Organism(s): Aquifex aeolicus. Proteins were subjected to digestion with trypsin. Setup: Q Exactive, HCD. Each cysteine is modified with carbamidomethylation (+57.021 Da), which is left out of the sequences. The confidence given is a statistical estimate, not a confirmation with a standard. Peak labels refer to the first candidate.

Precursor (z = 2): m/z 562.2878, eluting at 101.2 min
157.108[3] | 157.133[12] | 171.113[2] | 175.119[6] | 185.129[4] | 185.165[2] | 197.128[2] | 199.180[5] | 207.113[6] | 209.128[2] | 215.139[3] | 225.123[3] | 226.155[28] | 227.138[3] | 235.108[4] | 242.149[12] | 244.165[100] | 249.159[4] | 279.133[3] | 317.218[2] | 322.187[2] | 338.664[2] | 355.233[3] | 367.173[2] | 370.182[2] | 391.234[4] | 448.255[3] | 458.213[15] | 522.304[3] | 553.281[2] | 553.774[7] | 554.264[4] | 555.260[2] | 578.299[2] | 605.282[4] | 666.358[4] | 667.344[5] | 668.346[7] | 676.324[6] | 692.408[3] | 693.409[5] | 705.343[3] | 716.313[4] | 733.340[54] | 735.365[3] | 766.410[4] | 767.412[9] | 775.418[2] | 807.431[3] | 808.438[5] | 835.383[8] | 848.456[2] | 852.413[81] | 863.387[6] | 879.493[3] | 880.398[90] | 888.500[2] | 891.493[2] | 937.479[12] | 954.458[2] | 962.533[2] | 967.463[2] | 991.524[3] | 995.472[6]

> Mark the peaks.
ion	m/z
y2	244.17
y3	391.23
y4	448.26
y6	666.36
y8	967.46
b3	458.21
b4	605.28
b5	676.32
b5^2	338.66
b6	733.34
b6^2	367.17
b7	880.40
y2-H2O	226.16
y2-NH3	227.14
b6-NH3	716.31
b7-NH3	863.39
a6	705.34
a7	852.41
p-H2O^2	553.28
p-NH3^2	553.77

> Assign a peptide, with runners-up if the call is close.
- RWDFAGFPK [99%]

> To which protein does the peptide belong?
Large ribosomal subunit protein uL3 (rplC, O66431), residues 127 to 135.

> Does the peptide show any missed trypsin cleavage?
Total missed: 1 (after R1).

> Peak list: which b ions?
b3, b4, b5, b6 and b7.